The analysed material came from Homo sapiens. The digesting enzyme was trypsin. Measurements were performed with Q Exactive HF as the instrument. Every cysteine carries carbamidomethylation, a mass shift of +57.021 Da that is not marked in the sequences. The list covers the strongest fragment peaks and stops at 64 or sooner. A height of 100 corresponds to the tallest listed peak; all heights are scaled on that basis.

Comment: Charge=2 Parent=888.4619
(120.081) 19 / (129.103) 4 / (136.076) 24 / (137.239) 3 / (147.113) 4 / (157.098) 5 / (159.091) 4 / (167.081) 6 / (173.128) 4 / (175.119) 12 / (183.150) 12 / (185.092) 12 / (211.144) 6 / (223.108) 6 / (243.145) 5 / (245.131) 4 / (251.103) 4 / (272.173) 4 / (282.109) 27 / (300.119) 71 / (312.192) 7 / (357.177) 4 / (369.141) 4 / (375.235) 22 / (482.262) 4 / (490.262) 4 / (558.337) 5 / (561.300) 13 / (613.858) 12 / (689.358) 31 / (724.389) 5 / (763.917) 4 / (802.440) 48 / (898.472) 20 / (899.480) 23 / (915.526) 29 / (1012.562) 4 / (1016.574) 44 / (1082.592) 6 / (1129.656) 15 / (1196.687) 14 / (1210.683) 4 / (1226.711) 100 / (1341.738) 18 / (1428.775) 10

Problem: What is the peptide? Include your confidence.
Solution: {"YSPSDPLTLLQADTVR": "almost certain"}

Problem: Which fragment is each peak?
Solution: 1226.711 = y11 | 300.119 = internal PSD | 802.440 = y7 | 1016.574 = y9 | 689.358 = y6 | 915.526 = y8 | 282.109 = internal PSD-H2O | 136.076 = imm Y | 375.235 = y3 | 1341.738 = y12 | 1129.656 = y10 | 561.300 = y5 | 175.119 = y1 | 185.092 = internal SP | 613.858 = y11++ | 183.150 = internal PL-CO | 1428.775 = y13 | 312.192 = internal PLT | 211.144 = internal PL | 167.081 = internal SP-H2O | 223.108 = a2 | 157.098 = internal SP-CO | 251.103 = b2 | 490.262 = y4

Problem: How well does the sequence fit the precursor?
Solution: Theoretical m/z 888.4623; mass error -0.5 ppm.

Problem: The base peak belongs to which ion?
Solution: The m/z 1226.711 peak is y11, meaning the last 11 residues (PLTLLQADTVR), charge 1+.